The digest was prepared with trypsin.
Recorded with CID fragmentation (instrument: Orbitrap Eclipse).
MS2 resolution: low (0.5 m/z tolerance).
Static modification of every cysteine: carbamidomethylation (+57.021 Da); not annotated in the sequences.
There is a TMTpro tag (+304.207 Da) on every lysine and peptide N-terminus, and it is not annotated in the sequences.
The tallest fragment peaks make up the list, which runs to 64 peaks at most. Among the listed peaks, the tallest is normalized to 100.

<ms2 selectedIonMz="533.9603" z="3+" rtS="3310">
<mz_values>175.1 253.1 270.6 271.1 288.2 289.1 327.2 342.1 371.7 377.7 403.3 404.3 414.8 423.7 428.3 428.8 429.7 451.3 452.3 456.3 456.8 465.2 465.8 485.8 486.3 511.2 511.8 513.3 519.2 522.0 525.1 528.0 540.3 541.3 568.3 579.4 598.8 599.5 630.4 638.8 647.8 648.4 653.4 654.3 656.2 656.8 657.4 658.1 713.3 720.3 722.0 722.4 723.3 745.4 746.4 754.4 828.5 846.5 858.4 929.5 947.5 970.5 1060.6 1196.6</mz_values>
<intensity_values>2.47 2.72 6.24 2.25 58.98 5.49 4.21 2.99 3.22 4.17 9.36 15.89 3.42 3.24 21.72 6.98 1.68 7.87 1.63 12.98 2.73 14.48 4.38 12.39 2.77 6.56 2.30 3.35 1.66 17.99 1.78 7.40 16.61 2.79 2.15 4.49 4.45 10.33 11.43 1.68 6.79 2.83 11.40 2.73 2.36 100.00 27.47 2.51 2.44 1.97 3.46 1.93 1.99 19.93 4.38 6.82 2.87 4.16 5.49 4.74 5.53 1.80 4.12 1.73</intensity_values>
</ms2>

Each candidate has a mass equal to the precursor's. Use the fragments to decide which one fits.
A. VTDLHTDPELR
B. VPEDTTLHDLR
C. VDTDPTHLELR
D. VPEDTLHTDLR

Final answer: B, VPEDTTLHDLR.

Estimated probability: 99%
Assignments: 175.1 (y1), 270.6 (y4++), 288.2 (y2), 327.2 (y5++), 377.7 (y6++), 403.3 (y3), 404.3 (b1), 414.8 (b5-H2O++), 423.7 (b5++), 428.3 (y7++), 465.2 (b6-H2O++), 485.8 (y8++), 522.0 (b7-H2O++), 540.3 (y4), 598.8 (y10++), 599.5 (b8++), 630.4 (b3), 647.8 (b9-H2O++), 653.4 (y5), 654.3 (y5 isotope), 656.8 (b9++), 745.4 (b4), 746.4 (b4 isotope), 754.4 (y6), 828.5 (b5-H2O), 846.5 (b5), 929.5 (b6-H2O), 947.5 (b6), 970.5 (y8), 1060.6 (b7), 1196.6 (y10)